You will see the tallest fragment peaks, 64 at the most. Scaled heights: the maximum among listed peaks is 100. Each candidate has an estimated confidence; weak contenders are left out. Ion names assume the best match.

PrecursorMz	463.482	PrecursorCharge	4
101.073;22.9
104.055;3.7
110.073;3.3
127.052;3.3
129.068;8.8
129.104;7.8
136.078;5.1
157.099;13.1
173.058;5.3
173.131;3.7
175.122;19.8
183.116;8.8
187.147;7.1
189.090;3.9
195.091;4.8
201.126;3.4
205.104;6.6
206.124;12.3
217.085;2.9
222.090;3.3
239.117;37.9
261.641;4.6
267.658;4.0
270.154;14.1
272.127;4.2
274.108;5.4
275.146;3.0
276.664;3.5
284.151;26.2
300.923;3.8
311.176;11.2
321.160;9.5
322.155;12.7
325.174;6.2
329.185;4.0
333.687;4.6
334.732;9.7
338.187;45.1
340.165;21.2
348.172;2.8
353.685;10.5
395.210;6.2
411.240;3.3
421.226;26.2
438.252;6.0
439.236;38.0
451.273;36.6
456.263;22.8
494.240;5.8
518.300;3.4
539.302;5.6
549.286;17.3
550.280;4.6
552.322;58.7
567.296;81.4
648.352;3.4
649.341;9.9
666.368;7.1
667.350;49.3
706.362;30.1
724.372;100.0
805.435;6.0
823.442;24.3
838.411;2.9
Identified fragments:
y4: 518.30
y1-H2O: 129.10
a2: 205.10
imm(M): 104.06
Possible peptides:
- TMDDNKSALDELDKQK (possible)
Observed mass: 1849.899 Da

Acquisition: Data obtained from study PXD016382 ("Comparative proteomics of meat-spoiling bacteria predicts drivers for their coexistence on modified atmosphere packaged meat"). Sample conditions: material: bacterial cells; medium: meat simulation medium; time: exponential growth phase. Digestion protease: trypsin. These are HCD spectra acquired on Q Exactive HF-X.